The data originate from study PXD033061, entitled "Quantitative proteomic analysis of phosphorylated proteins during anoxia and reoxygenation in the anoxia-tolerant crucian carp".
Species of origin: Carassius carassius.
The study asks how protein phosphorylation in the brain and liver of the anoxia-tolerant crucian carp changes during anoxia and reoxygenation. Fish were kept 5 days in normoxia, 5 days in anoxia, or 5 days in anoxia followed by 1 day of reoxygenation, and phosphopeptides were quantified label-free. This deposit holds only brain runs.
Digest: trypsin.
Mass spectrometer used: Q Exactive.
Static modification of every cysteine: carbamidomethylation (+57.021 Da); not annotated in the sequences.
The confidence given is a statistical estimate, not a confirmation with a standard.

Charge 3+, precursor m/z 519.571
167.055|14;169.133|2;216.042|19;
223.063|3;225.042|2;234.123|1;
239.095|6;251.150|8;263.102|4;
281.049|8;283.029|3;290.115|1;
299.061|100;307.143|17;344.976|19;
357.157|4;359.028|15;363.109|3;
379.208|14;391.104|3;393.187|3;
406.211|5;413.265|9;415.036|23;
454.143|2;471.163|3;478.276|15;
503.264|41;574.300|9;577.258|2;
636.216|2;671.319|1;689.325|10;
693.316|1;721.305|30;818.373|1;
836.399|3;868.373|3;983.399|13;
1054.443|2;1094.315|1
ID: LHQVY[+79.9663]FDAPVCK - 0.99
PTMs: phosphorylation on Y5 | Chemical formula: C68H102N17O21PS | Monoisotopic mass: 1555.6895 Da | Matched intensity: 49% | Backbone bonds with an ion: 9 of 11 | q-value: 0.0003 | Source protein: Synaptophysin (LOC113107668, A0A6P6PY93) | Protein positions: 71-82 | Measured neutral mass: 1555.691 Da | Residues the ladder does not order: L1-H2, C11-K12
Marked peaks: {"307.143": "y_2 +CK", "406.211": "y_3 +V", "503.264": "y_4 +P", "574.300": "y_5 +A", "689.325": "y_6 +D", "836.399": "y_7 +F", "251.150": "b_2 +LH", "379.208": "b_3 +Q", "478.276": "b_4 +V", "721.305": "b_5 +Y[+79.9663]", "868.373": "b_6 +F", "983.399": "b_7 +D", "1054.443": "b_8 +A", "290.115": "y_2-NH3", "671.319": "y_6-H2O", "263.102": "FD internal", "357.157": "PVC internal", "363.109": "Y[+79.9663]F-CO internal", "391.104": "Y[+79.9663]F internal", "471.163": "QVY[+79.9663] internal", "216.042": "immonium Y(ph)"}